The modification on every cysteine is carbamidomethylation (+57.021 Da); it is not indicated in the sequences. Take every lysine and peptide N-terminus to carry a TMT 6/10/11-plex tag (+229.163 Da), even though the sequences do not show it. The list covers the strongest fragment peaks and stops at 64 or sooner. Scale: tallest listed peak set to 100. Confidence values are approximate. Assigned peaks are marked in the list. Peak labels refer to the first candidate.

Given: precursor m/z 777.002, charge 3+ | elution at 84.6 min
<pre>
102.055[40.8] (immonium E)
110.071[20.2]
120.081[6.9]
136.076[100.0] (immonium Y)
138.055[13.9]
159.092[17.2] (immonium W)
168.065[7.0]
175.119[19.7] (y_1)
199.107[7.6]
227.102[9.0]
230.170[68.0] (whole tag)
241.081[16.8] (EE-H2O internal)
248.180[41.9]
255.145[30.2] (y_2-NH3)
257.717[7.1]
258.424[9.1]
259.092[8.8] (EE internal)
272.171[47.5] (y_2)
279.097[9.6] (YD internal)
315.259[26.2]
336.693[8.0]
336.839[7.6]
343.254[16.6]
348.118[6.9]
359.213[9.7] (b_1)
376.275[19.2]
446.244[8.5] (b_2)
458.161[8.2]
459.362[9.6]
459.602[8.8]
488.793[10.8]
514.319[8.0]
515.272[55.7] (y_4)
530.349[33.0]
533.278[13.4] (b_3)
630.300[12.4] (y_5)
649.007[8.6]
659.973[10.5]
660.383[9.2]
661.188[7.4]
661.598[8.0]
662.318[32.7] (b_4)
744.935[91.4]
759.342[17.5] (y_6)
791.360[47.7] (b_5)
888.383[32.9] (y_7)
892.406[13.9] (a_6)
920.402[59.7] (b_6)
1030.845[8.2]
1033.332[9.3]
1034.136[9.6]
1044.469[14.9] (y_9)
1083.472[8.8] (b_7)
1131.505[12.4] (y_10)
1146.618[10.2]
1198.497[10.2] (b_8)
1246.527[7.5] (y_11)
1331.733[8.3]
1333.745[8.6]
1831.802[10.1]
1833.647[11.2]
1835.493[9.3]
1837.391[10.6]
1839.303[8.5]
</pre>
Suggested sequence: ESSEEEYDSGVEEDGWPR (99%)
Modified residues: only the fixed ones; Formula: C95[13C]4H142N23[15N]O41; Intensity explained: 58%; From protein: ATP-dependent clpX-like chaperone, mitochondrial (Clpx, Q9JHS4); Observed mass: 2327.984 Da

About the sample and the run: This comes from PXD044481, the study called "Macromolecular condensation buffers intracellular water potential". Sampled organism(s): Mus musculus. Sample conditions: material: primary lung fibroblasts; tmt channels: control, hypoosmotic, hyperosmotic, low temperature, high temperature (duplicates) mixed in one run. enzyme=trypsin. Acquisition: HCD on Q Exactive.